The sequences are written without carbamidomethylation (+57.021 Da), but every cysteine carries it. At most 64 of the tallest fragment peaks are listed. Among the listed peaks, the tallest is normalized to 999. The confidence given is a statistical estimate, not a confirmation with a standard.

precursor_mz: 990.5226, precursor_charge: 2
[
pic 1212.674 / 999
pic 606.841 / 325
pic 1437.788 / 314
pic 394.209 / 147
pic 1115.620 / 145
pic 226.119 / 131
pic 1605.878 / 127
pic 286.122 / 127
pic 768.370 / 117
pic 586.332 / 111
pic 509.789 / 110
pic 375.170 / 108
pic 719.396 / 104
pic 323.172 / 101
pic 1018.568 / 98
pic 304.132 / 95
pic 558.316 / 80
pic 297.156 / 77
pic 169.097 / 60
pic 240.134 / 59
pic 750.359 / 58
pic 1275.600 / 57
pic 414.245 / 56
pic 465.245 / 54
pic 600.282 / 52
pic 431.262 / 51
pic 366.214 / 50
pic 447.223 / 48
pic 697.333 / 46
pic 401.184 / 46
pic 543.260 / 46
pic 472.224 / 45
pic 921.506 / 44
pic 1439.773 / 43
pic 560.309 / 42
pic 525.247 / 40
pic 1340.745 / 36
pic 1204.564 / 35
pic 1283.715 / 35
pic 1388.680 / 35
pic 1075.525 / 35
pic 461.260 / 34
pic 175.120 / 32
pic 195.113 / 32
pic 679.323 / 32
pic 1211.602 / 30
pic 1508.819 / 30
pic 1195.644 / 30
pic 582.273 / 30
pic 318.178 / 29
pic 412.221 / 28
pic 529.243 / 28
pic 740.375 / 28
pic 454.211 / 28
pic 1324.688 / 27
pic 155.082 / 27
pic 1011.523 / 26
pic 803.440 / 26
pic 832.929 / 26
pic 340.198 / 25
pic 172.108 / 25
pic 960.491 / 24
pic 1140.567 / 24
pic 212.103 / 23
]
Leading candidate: ATMAPAPGAPPPPPLAEAPAR
Reliability: 99%
PTMs: none
Share of listed intensity explained: 80%
Bond coverage: 12 of 20
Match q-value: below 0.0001
Source protein: Alpha-2-macroglobulin (MXAN_2974, Q1D840)
Organism: Myxococcus xanthus
Neutral mass: 1979.031 Da
Order not fixed by the main ion series: A1-M3, P13-E17, A18-A20
Peak annotations:
[
pic 1212.674 / 999 y12
pic 606.841 / 325 y12++
pic 1437.788 / 314 y15
pic 394.209 / 147 int(PAPGA)
pic 1115.620 / 145 y11
pic 226.119 / 131 int(APG)
pic 1605.878 / 127 y17
pic 286.122 / 127 b3-H2O
pic 768.370 / 117 b9
pic 586.332 / 111 unassigned
pic 509.789 / 110 y10++
pic 375.170 / 108 b4
pic 719.396 / 104 y15++
pic 323.172 / 101 int(PAPG)
pic 1018.568 / 98 y10
pic 304.132 / 95 b3
pic 558.316 / 80 y11++
pic 297.156 / 77 int(APGA)
pic 169.097 / 60 int(AP)
pic 240.134 / 59 int(APA)
pic 750.359 / 58 b9-H2O
pic 1275.600 / 57 unassigned
pic 414.245 / 56 y4
pic 465.245 / 54 unassigned
pic 600.282 / 52 unassigned
pic 431.262 / 51 unassigned
pic 366.214 / 50 unassigned
pic 447.223 / 48 unassigned
pic 697.333 / 46 b8
pic 401.184 / 46 int(TMAP)
pic 543.260 / 46 b6
pic 472.224 / 45 b5
pic 921.506 / 44 y9
pic 1439.773 / 43 unassigned
pic 560.309 / 42 unassigned
pic 525.247 / 40 b6-H2O
pic 1340.745 / 36 y14
pic 1204.564 / 35 unassigned
pic 1283.715 / 35 y13
pic 1388.680 / 35 unassigned
pic 1075.525 / 35 unassigned
pic 461.260 / 34 unassigned
pic 175.120 / 32 y1
pic 195.113 / 32 int(PP)
pic 679.323 / 32 b8-H2O
pic 1211.602 / 30 unassigned
pic 1508.819 / 30 y16
pic 1195.644 / 30 y12-NH3
pic 582.273 / 30 unassigned
pic 318.178 / 29 unassigned
pic 412.221 / 28 unassigned
pic 529.243 / 28 unassigned
pic 740.375 / 28 a9
pic 454.211 / 28 b5-H2O
pic 1324.688 / 27 unassigned
pic 155.082 / 27 b2-H2O
pic 1011.523 / 26 unassigned
pic 803.440 / 26 y17++
pic 832.929 / 26 unassigned
pic 340.198 / 25 unassigned
pic 172.108 / 25 unassigned
pic 960.491 / 24 unassigned
pic 1140.567 / 24 unassigned
pic 212.103 / 23 unassigned
]

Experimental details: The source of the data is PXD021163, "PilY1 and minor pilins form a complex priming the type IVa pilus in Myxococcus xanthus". The sample comes from Myxococcus xanthus DK 1622. Recorded for this sample: strain: DK1622 derivative. Protease used: trypsin. The experiment used Q Exactive as its mass spectrometer.